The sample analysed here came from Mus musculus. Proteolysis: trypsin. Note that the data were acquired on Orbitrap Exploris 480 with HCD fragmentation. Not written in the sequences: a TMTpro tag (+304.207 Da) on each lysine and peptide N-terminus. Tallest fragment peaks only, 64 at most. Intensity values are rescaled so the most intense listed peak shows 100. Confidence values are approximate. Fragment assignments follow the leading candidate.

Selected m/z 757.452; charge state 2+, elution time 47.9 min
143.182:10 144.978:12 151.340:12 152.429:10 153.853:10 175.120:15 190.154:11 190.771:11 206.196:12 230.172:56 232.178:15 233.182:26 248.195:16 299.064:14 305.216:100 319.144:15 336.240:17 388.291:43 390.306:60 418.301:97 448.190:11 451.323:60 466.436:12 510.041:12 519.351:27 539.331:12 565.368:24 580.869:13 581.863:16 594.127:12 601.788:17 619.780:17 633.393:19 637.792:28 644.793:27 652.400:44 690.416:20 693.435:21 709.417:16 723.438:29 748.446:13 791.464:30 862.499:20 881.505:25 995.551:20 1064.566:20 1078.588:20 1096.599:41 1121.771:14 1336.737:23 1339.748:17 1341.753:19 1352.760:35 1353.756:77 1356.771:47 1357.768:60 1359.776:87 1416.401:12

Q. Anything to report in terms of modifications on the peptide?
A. No, none to report.

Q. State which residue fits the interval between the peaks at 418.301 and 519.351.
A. Difference 101.050, in line with threonine (T) (residue mass 101.048).

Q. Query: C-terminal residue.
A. Residue: lysine (K).

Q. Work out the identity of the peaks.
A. y1 +K 451.323; y2 +N 565.368; y3 +S 652.400; y4 +A 723.438; y6 +GT 881.505; y7 +N 995.551; y8 +T 1096.599; b1 +I 418.301; b2 +T 519.351; b3 +N 633.393; b4 +G 690.416; b5 +T 791.464; b6 +A 862.499; y8-18 1078.588; a1 390.306; prec-18^2+ 748.446; intact tag 305.216

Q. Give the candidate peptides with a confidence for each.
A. ITNGTASNK [near certain]

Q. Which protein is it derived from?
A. BTB/POZ domain-containing protein 8 (Btbd8, D3YUB6), residues 779 to 787.